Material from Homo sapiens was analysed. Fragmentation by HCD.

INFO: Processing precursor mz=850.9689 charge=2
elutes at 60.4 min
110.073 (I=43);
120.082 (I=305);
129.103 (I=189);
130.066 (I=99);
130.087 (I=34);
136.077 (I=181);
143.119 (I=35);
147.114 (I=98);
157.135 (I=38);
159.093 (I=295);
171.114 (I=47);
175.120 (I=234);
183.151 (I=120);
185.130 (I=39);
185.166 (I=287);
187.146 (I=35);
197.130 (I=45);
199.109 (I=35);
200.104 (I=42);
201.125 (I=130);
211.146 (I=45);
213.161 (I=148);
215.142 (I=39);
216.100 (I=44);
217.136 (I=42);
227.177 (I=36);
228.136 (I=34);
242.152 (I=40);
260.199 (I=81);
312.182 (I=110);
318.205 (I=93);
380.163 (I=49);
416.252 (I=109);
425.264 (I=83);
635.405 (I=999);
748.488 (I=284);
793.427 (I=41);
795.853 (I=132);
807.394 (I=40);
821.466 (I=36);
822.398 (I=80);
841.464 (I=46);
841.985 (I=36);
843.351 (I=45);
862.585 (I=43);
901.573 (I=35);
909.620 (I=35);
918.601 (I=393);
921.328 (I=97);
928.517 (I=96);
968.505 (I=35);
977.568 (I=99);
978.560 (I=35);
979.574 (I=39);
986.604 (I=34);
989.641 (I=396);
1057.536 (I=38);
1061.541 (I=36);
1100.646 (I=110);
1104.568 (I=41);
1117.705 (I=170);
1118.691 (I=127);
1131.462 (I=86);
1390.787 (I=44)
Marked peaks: 175.120 is y1+ +R, 312.182 is y2+ +H, 425.264 is y3+ +L, 635.405 is y5+ +PL, 748.488 is y6+ +L, 918.601 is y8+ +GL, 989.641 is y9+ +A, 1117.705 is y10+ +Q, 901.573 is y8-NH3+, 1100.646 is y10-NH3+, 380.163 is b3-H2O+, 841.985 is precursor-H2O++, 143.119 is GL-CO internal, 171.114 is GL internal, 183.151 is LP-CO internal, 200.104 is QA internal, 211.146 is LP internal, 227.177 is LL internal, 242.152 is AGL internal, 110.073 is imm. H, 120.082 is imm. F, 136.077 is imm. Y, 159.093 is imm. W
Proposed peptide: YSFWQAGLLPLLHR
Posterior probability: 99%
Modifications: none
Molecular formula: C83H121N21O18
Precursor mass error: +2.0 ppm
Explained intensity: 58%
Backbone bonds with an ion: 8 of 13
Protein's organism: Homo sapiens
Neutral mass: 1699.923 Da
Order taken from the database: Y1-W4, G7-L8, P10-L11